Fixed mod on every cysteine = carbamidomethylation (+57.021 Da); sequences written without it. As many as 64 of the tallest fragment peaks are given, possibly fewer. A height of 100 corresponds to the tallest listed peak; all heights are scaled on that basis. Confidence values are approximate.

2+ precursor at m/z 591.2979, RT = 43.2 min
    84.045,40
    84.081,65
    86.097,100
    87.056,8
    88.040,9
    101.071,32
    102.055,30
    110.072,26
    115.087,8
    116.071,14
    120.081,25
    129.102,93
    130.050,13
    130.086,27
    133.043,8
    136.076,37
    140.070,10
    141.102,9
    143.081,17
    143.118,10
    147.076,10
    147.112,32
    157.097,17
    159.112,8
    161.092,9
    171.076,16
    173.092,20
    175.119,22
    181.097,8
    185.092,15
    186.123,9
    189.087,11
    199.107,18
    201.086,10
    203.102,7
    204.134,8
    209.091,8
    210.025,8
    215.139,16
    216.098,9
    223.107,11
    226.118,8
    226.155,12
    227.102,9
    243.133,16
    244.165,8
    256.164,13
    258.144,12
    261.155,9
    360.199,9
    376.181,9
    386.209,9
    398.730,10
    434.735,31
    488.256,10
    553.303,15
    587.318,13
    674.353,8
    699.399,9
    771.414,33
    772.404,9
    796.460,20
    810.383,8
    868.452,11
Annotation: 175.119 y1, 360.199 y3, 488.256 y4, 587.318 y5, 674.353 y6, 771.414 y7, 386.209 y7^2, 868.452 y8, 434.735 y8^2, 227.102 b2, 209.091 b2-H2O, 102.055 a1, 199.107 a2, 84.045 imm. E-H2O, 101.071 imm. Q
Rank 1: EPSPPSVQGQR
Certainty: 99%
Modifications: none
Intensity explained: 25%
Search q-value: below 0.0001
Observed mass: 1180.581 Da

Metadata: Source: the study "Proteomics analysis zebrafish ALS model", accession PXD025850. Source species: Danio rerio. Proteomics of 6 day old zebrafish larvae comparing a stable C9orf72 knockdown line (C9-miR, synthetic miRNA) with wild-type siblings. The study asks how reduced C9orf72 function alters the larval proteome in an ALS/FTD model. Recorded for this sample: material: whole larvae; time: 6 days post fertilization. Proteins were digested with trypsin. Instrument: Q Exactive.